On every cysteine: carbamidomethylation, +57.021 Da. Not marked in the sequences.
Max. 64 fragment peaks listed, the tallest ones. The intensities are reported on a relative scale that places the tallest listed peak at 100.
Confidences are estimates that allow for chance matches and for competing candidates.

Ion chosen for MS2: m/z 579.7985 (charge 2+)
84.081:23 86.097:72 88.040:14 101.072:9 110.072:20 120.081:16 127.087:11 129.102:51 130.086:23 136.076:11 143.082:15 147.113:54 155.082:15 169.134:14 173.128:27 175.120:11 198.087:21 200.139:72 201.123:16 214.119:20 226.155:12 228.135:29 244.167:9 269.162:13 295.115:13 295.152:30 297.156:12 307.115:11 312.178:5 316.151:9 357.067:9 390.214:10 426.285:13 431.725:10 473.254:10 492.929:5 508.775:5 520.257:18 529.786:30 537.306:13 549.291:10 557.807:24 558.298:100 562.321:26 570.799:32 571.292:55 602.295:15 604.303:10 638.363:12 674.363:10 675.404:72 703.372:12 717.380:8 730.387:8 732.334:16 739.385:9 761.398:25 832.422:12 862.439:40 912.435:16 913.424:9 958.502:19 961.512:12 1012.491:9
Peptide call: [+43.0058]-GPVTSHGFSVK
ID confidence: 99%
Other candidates: -
PTMs: carbamylation on the N-terminus; Monoisotopic mass: 1157.5829 Da; Precursor mass error: -0.4 ppm; Matched intensity: 36%; Bonds covered: 8 of 10; Protein's organism: Homo sapiens
Marked peaks:
imm(K-NH3)	84.081
imm(H)	110.072
imm(F)	120.081
y1-H2O+	129.102
y1-NH3+	130.086
y1+	147.113
b2+	198.087
a3+	269.162
b3+	297.156
y8++	431.725
y10++	529.786
y5+	537.306
precursor-H2O++	570.799
precursor-NH3++	571.292
y6+	674.363
y7+	761.398
y8+	862.439
b9+	913.424
y9+	961.512
b10+	1012.491

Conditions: Organism(s): Homo sapiens. Proteins were subjected to digestion with trypsin. Fragmentation type: HCD.